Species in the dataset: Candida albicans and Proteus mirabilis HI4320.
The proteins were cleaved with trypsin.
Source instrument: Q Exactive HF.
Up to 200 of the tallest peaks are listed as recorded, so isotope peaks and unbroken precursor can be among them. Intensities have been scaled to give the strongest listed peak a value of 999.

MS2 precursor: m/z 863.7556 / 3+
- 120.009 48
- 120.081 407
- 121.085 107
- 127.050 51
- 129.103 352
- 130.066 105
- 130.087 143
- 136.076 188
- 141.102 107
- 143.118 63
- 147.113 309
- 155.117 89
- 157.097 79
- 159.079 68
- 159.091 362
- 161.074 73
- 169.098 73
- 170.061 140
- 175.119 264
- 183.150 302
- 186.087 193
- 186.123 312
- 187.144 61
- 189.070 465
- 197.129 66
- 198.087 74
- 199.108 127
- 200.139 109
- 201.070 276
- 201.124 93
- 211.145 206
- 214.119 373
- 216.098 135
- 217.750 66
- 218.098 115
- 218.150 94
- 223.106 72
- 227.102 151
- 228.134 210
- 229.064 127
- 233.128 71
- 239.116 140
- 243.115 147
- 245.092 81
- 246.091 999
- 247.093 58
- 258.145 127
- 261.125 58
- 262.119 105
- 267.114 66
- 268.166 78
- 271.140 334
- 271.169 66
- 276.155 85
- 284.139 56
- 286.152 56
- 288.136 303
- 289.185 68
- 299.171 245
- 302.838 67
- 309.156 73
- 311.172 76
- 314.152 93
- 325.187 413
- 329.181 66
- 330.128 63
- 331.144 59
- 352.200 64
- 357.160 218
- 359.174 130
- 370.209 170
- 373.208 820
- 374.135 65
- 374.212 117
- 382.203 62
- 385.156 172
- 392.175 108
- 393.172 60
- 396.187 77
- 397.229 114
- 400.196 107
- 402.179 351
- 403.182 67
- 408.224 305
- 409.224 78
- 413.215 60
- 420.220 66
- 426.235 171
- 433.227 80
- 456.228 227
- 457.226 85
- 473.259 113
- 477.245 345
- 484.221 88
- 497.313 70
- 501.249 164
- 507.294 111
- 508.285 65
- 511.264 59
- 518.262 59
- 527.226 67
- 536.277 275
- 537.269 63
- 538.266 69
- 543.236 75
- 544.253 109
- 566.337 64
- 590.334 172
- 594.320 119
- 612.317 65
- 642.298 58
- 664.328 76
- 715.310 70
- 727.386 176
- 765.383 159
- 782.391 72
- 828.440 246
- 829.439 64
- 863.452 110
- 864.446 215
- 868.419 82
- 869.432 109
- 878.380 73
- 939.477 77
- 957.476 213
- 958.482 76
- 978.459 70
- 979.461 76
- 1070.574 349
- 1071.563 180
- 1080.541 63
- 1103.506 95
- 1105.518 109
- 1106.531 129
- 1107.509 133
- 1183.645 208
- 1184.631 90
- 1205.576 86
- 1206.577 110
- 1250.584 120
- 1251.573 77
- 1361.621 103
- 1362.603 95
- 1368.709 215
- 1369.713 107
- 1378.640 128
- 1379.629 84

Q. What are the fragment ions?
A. 147.113: y1+ +K, 276.155: y2+ +E, 373.208: y3+ +P, 536.277: y4+ +Y, 664.328: y5+ +Q, 765.383: y6+ +T, 1103.506: y9+ +SNH, 1250.584: y10+ +F, 1378.640: y11+ +Q, 189.070: b2+ +MG, 288.136: b3+ +V, 402.179: b4+ +N, 501.249: b5+ +V, 129.103: y1-H2O+, 130.087: y1-NH3+, 258.145: y2-H2O+, 130.066: y2-NH3++, 518.262: y4-H2O+, 1361.621: y11-NH3+, 385.156: b4-NH3+, 484.221: b5-NH3+, 161.074: a2+, 271.140: internal GVN, 311.172: internal LNT-H2O, 325.187: internal PLN, 329.181: internal LNT, 370.209: internal GVNV, 400.196: internal NVW, 426.235: internal PLNT, 511.264: internal WPLN, 120.081: F immonium, 136.076: Y immonium, 159.091: W immonium, 121.085: F immonium isotope, 374.212: y3+ isotope, 403.182: b4+ isotope

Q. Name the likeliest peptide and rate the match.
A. MGVNVWPLNTVQFSNHTQYPEK
How sure: high, 99%
Runners-up: none
Another precursor seems to contribute: MNIGQILETHLGMAAK (2+), giving 218.150: y2+, 246.091: b2+, 289.185: y3+, 359.174: b3+, 544.253: b5+, 590.334: y6+, 828.440: y8+, 1070.574: y10+, 1183.645: y11+